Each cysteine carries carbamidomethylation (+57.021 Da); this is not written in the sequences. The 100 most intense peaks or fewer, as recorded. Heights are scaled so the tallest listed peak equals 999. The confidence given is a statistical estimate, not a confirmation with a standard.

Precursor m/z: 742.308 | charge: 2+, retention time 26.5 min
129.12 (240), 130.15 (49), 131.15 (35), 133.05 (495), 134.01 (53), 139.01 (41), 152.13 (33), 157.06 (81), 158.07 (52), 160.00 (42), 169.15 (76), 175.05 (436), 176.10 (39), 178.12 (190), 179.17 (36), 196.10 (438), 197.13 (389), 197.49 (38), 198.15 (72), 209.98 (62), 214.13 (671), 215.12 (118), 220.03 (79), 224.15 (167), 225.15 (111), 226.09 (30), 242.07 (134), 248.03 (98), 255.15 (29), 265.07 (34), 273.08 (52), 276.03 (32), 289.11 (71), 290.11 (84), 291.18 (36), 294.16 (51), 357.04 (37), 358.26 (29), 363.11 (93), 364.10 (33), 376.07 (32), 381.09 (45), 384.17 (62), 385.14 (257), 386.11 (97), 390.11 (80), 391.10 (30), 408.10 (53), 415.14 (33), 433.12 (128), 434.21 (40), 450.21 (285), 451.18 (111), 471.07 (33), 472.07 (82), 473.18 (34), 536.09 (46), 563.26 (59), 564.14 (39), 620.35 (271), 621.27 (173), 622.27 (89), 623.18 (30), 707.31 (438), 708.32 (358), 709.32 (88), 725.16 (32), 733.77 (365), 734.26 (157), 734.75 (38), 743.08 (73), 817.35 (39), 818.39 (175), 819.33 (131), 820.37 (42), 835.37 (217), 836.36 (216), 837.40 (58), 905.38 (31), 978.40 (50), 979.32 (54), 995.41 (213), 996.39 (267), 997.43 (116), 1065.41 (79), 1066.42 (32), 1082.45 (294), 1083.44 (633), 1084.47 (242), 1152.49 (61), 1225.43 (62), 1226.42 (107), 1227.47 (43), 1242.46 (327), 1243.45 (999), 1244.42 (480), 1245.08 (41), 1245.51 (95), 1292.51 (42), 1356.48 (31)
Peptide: QICSCQSGICDR
Posterior probability: 99%
Modifications: only the fixed ones
Intensity explained: 40%
Bond coverage: 10 of 11
Neutral mass: 1482.601 Da
Order not shown by the fragments: Q1-I2
Peak assignments:
* 157.06 = y1-H2O
* 175.05 = y1
* 214.13 = a2
* 224.15 = b2-H2O
* 242.07 = b2
* 273.08 = y2-NH3
* 290.11 = y2
* 384.17 = b3-H2O
* 385.14 = b3-NH3
* 386.11 = b3-NH3+i
* 433.12 = y3-NH3
* 434.21 = y3-NH3+i
* 450.21 = y3
* 451.18 = y3+i
* 472.07 = b4-NH3
* 473.18 = b4-NH3+i
* 563.26 = y4
* 620.35 = y5
* 707.31 = y6
* 733.77 = precursor-H2O^2
* 734.26 = precursor-NH3^2
* 817.35 = y7-H2O
* 818.39 = y7-NH3
* 835.37 = y7
* 978.40 = y8-NH3
* 995.41 = y8
* 1065.41 = y9-NH3
* 1066.42 = y9-NH3+i
* 1082.45 = y9
* 1225.43 = y10-NH3
* 1242.46 = y10
* 1292.51 = b11-NH3

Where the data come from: The sample was digested using trypsin. Fragmented by HCD. Fragment tolerance: 0.5 m/z.